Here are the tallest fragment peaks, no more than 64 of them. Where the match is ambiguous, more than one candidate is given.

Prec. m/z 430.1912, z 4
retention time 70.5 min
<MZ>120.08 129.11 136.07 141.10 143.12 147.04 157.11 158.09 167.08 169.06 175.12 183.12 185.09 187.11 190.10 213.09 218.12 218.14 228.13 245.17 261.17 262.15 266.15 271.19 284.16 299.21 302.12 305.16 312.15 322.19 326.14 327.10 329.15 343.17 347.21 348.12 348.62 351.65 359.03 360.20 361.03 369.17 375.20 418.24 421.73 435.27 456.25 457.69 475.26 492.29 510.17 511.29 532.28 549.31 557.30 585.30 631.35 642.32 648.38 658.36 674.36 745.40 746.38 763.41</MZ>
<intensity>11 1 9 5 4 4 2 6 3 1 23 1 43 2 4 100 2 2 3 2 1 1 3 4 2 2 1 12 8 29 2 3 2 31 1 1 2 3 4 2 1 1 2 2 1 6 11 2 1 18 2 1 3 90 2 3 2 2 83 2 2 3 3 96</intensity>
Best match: RADIEGYPDVGGLFR plus an iron(III) ion in place of three protons (+52.911 Da), site not determined
Confidence: 90%
Fragment matches:
F immonium: 120.08
a1: 129.11
Y immonium: 136.07
y1-H2O: 157.11
y1-NH3: 158.09
y1: 175.12
int PD-CO: 185.09
int PD: 213.09
y3^2: 218.14
int GGL: 228.13
y2-NH3: 305.16
int PDV: 312.15
y2: 322.19
b3-NH3: 326.14
int DVGG: 329.15
b3: 343.17
b6^2: 348.12
int PDVG: 369.17
int GGLF: 375.20
y3-NH3: 418.24
y8-H2O^2: 421.73
y3: 435.27
b4: 456.25
y4-NH3: 475.26
y4: 492.29
y5-NH3: 532.28
y5: 549.31
y6-NH3: 631.35
y6: 648.38
y7-H2O: 745.40
y7-NH3: 746.38
y7: 763.41

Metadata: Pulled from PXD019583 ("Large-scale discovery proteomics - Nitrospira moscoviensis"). The biological material was derived from Nitrospira moscoviensis. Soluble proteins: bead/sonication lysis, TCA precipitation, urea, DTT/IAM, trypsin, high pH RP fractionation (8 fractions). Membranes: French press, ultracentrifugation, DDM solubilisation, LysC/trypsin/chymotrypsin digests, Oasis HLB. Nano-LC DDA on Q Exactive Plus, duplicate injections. Experimental condition: run type: fraction series; strain: M-1; genome: NZ_CP011801.1; material: cells; medium: NOB mineral salts medium with nitrite; setting: membrane bioreactor, steady state; extract: soluble protein fraction, high pH reversed-phase fractionated; fraction: high pH fraction 5. Proteins were proteolysed with trypsin.